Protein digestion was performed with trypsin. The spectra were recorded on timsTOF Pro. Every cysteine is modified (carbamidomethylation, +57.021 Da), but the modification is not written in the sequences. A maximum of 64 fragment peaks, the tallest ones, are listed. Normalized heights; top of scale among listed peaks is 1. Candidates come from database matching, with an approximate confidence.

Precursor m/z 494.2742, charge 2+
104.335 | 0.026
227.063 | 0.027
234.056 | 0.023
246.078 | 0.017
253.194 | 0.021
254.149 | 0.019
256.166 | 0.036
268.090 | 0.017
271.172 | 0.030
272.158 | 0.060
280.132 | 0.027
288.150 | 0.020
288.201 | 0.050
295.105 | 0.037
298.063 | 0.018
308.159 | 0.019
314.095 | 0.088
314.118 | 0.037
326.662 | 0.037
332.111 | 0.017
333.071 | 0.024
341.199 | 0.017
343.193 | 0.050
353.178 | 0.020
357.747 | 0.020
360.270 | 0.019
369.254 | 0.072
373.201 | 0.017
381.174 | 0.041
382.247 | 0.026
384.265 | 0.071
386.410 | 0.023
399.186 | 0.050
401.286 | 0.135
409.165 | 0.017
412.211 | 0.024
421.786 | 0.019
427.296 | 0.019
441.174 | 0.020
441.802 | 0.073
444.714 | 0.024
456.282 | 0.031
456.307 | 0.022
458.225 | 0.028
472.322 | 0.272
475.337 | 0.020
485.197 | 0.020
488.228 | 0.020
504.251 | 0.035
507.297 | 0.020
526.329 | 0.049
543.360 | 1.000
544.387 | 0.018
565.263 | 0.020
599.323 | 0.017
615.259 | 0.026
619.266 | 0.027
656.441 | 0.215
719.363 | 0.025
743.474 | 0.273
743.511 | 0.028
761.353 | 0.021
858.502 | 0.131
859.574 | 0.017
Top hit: EDSLAALIR (prob. 99%)
Modifications: none
Molecular formula: C42H74N12O15
Calculated mass: 986.5397 Da
Intensity explained: 65%
Precursor neutral mass: 986.534 Da
Peaks accounted for:
104.335 | 0.026 none
227.063 | 0.027 b(2)-18
234.056 | 0.023 none
246.078 | 0.017 none
253.194 | 0.021 none
254.149 | 0.019 int(SLA-18)
256.166 | 0.036 int(LAA)
268.090 | 0.017 none
271.172 | 0.030 y(2)-17
272.158 | 0.060 int(SLA)
280.132 | 0.027 none
288.150 | 0.020 none
288.201 | 0.050 y(2)
295.105 | 0.037 none
298.063 | 0.018 none
308.159 | 0.019 none
314.095 | 0.088 b(3)-18
314.118 | 0.037 none
326.662 | 0.037 none
332.111 | 0.017 b(3)
333.071 | 0.024 none
341.199 | 0.017 none
343.193 | 0.050 int(SLAA)
353.178 | 0.020 none
357.747 | 0.020 none
360.270 | 0.019 none
369.254 | 0.072 none
373.201 | 0.017 none
381.174 | 0.041 none
382.247 | 0.026 none
384.265 | 0.071 none
386.410 | 0.023 none
399.186 | 0.050 none
401.286 | 0.135 y(3)
409.165 | 0.017 none
412.211 | 0.024 none
421.786 | 0.019 none
427.296 | 0.019 none
441.174 | 0.020 none
441.802 | 0.073 none
444.714 | 0.024 none
456.282 | 0.031 none
456.307 | 0.022 none
458.225 | 0.028 none
472.322 | 0.272 y(4)
475.337 | 0.020 none
485.197 | 0.020 none
488.228 | 0.020 none
504.251 | 0.035 none
507.297 | 0.020 none
526.329 | 0.049 y(5)-17
543.360 | 1.000 y(5)
544.387 | 0.018 none
565.263 | 0.020 none
599.323 | 0.017 none
615.259 | 0.026 none
619.266 | 0.027 none
656.441 | 0.215 y(6)
719.363 | 0.025 none
743.474 | 0.273 y(7)
743.511 | 0.028 none
761.353 | 0.021 none
858.502 | 0.131 y(8)
859.574 | 0.017 none